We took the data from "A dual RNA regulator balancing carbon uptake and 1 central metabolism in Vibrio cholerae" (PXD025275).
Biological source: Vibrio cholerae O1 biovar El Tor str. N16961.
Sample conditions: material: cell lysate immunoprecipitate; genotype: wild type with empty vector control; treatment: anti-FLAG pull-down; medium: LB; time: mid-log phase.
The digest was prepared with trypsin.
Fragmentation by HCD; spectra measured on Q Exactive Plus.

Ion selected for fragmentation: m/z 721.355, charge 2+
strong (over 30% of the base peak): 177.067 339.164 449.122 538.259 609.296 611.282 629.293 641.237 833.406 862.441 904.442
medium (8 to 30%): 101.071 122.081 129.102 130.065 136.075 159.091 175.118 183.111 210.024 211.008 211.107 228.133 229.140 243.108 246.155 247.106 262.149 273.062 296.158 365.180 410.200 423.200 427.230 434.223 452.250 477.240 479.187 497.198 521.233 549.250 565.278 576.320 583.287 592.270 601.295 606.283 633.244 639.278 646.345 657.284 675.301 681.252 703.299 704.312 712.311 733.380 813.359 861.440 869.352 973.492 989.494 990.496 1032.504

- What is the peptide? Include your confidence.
  - (pyro)-QALNQAINETNSR (0.99)

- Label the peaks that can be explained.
  - 175.118: y1 +R
- 262.149: y2 +S
- 477.240: y4 +TN
- 606.283: y5 +E
- 833.406: y7 +IN
- 904.442: y8 +A
- 1032.504: y9 +Q
- 296.158: b3 +(pyro)-QAL
- 410.200: b4 +N
- 538.259: b5 +Q
- 609.296: b6 +A
- 703.299: y6-NH3
- 521.233: b5-NH3
- 592.270: b6-NH3
- 427.230: internal ALNQ
- 101.071: immonium Q

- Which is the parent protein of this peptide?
  MSHA biogenesis protein MshL (VC_0402, Q9KUV9), residues 28 to 40.

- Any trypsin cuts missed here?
  It has none.

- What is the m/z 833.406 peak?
  The peak at m/z 833.406 belongs to y7, i.e. the last 7 residues (INETNSR), charge 1+.

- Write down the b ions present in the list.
  b3, b4, b5 and b6.